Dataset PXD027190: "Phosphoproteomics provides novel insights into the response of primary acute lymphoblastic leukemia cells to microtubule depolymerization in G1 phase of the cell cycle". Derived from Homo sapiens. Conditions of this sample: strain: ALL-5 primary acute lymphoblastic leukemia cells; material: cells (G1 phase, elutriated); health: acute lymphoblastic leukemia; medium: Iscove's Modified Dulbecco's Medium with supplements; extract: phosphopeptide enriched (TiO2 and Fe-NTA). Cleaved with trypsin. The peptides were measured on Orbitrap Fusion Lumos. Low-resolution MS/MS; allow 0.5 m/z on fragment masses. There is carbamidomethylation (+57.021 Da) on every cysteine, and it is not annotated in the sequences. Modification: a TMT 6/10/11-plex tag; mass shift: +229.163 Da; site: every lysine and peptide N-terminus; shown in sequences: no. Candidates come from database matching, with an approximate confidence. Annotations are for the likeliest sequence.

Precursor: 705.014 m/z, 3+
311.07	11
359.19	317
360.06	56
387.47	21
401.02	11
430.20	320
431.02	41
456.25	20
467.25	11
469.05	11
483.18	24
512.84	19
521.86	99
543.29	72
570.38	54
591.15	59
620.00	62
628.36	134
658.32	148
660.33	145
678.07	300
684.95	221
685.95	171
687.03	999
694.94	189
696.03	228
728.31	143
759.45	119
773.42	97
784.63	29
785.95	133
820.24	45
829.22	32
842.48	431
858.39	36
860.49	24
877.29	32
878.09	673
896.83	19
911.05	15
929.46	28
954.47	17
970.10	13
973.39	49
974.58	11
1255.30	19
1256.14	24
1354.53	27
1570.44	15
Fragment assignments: y3 +PSR (359.19); y4 +A (430.20); y5 +I (543.29); y6 +D (658.32); y7 +T (759.45); y8 +V (858.39); y9 +D (973.39); b4 (660.33); b5 +I (773.42); b6 +S (860.49); b9++ +S(+79.97)LD (628.36); b10 +V (1354.53); b10++ (678.07); b11++ +T (728.31); b12++ +D (785.95); b13++ +I (842.48); b14++ +A (878.09); b7-H3PO4 (929.46); b8-H3PO4++ (521.86); b14-H3PO4++ (829.22); b15-H3PO4++ (877.29); y3 iso1 (360.06); y4 iso1 (431.02); y9 iso1 (974.58)
Proposed peptide: DDSIISS(+79.97)LDVTDIAPSR, 0.90 / DDSIIS(+79.97)SLDVTDIAPSR, 0.10
Positional isomers that this scan does not fully resolve.
Calculated mass: 2112.0191 Da
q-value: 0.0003
Source protein: DNA repair protein XRCC4 (XRCC4, Q13426)
Organism: Homo sapiens